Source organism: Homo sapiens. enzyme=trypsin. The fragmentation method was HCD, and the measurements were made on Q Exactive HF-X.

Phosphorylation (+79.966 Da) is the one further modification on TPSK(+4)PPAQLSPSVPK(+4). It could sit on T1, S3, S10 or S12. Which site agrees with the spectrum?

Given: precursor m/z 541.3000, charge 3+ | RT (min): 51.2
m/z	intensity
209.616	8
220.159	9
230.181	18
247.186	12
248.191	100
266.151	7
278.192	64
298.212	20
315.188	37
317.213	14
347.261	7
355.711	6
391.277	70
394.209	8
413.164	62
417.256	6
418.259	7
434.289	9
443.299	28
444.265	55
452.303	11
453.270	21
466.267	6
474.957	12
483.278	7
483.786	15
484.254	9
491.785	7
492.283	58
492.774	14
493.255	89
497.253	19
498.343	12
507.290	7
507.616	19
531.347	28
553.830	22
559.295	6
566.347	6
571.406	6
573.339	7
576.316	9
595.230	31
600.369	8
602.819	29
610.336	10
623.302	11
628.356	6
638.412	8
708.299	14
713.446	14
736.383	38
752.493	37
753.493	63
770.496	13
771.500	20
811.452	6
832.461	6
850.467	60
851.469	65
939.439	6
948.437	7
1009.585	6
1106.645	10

A fit to y4 at 434.289 and y5 at 531.347 is obtained with S10 and not with S12. A modification at S10 accounts for b4 at 418.259, y11(2+) at 602.819 and b8 at 811.452, whereas one at S3 does not. Agreement with b4 at 418.259, y11(2+) at 602.819 and b8 at 811.452 is found for S10 but not for T1. The modification sits at S10, so the peptide is TPSK(+4)PPAQLS(ph)PSVPK(+4).

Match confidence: high, 99%
Interpreted peaks:
| m/z | ion |
|---|---|
| 248.191 | y2 |
| 347.261 | y3 |
| 434.289 | y4 |
| 531.347 | y5 |
| 602.819 | y11(2+) |
| 507.616 | y14(3+) |
| 418.259 | b4 |
| 811.452 | b8 |
| 736.383 | b14(2+) |
| 230.181 | y2-H2O |
| 600.369 | y6-H3PO4 |
| 713.446 | y7-H3PO4 |
| 497.253 | y9-NH3(2+) |
| 1009.585 | y10-H3PO4 |
| 1106.645 | y11-H3PO4 |
| 553.830 | y11-H3PO4(2+) |
| 266.151 | int. PPA |
| 317.213 | int. PSK(+4) |
| 394.209 | int. PPAQ |
| 507.290 | int. PPAQL |